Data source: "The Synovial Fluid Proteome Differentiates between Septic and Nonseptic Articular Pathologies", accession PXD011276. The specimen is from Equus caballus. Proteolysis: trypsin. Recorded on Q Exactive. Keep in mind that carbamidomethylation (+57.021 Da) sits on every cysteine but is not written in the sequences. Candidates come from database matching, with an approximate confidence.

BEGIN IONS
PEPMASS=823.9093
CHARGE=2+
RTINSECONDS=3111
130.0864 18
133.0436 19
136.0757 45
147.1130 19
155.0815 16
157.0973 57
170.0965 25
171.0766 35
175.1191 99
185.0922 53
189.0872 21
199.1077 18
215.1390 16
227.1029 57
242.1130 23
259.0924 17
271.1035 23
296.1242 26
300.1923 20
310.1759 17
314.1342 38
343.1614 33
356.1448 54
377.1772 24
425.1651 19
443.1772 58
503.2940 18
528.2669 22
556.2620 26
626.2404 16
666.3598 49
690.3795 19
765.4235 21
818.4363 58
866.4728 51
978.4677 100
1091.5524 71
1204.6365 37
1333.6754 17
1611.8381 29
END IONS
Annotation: 175.1191 -> y1, 377.1772 -> y3, 690.3795 -> y6, 818.4363 -> y8, 978.4677 -> y9, 1091.5524 -> y10, 1204.6365 -> y11, 1333.6754 -> y12, 185.0922 -> b2, 314.1342 -> b3, 443.1772 -> b4, 556.2620 -> b5, 296.1242 -> b3-H2O, 425.1651 -> b4-H2O, 157.0973 -> a2, 528.2669 -> a5, 199.1077 -> internal-PQ[+0.9840]-CO, 227.1029 -> internal-PQ[+0.9840], 259.0924 -> internal-Q[+0.9840]E, 356.1448 -> internal-PQ[+0.9840]E, 133.0436 -> imm. C(cam)
Proposed sequence: SPQ[+0.9840]ELLCGASLISDR, 99%
Modifications: deamidation on Q3
Formula: C68H115N19O26S
Calculated mass: 1645.7981 Da
Backbone bonds with an ion: 9 of 14
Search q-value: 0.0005
Neutral mass: 1645.804 Da